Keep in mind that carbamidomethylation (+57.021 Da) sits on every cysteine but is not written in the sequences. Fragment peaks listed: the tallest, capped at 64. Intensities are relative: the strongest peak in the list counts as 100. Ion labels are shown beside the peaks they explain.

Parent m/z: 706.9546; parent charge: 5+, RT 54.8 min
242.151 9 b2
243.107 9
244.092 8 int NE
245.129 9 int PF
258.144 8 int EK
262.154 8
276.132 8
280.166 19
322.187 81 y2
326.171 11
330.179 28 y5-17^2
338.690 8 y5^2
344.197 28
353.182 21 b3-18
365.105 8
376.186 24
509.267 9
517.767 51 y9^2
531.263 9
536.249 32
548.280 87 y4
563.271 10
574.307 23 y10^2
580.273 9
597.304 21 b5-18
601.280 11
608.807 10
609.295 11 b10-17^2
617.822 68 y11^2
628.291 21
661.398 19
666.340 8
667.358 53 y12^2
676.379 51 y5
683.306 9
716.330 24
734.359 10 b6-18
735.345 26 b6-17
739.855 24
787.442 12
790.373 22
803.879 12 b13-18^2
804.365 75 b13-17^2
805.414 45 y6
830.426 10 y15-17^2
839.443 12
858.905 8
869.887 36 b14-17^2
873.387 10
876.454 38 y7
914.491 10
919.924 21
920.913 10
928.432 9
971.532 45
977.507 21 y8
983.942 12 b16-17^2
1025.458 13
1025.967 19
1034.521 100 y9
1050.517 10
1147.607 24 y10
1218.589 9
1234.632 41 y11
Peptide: QIEPFHPTFHFNEMVETLVSLGTAEKPEFR, high, 90%
PTMs: none; Formula: C162H240N40O47S; Theoretical neutral mass: 3529.7340 Da; Error: +0.7 ppm; Bond coverage: 11 of 29; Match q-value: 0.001; Precursor neutral mass: 3529.737 Da; Stretches of unproven order: Q1-I2, E3-L18, P27-E28, F29-R30

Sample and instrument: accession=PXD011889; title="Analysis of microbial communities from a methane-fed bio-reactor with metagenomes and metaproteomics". Experimental condition: organism: bioreactor microbial community (Methylocystis, Pseudoxanthomonas, Meiothermus); treatment: methane with selenate as electron acceptor. The peptides come from proteins digested with trypsin. Tandem mass spectra were obtained on Q Exactive Plus by means of HCD fragmentation.